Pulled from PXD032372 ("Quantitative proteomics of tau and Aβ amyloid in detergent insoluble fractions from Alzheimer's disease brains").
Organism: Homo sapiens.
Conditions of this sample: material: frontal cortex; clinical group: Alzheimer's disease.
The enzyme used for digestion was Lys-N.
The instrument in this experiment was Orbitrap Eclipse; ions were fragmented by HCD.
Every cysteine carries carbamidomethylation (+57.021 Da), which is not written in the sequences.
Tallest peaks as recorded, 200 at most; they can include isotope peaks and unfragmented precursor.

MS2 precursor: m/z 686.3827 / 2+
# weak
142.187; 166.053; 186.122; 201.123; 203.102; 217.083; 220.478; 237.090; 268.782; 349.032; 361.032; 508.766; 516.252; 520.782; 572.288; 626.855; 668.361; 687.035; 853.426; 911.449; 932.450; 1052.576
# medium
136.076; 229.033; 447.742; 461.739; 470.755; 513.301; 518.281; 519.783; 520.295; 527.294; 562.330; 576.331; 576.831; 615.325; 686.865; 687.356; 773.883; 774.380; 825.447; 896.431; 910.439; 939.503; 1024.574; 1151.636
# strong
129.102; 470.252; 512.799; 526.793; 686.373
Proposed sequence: KDRQSPINIVTT 99%
Elemental formula: C58H102N18O20 | Monoisotopic mass: 1370.7518 Da | Precursor error: -0.7 ppm | Share of listed intensity explained: 35% | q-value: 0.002 | Neutral mass: 1370.751 Da | Order taken from the database: K1-S5, P6-I7
Labelled peaks: b5 at 615.325, b7 at 825.447, b8 at 939.503, b8^2 at 470.252, b9 at 1052.576, b9^2 at 526.793, b10 at 1151.636, b10^2 at 576.331, b11^2 at 626.855, y2-H2O at 203.102, b8-NH3^2 at 461.739, b9-NH3^2 at 518.281, b8^2 13C at 470.755, b9^2 13C at 527.294, b10^2 13C at 576.831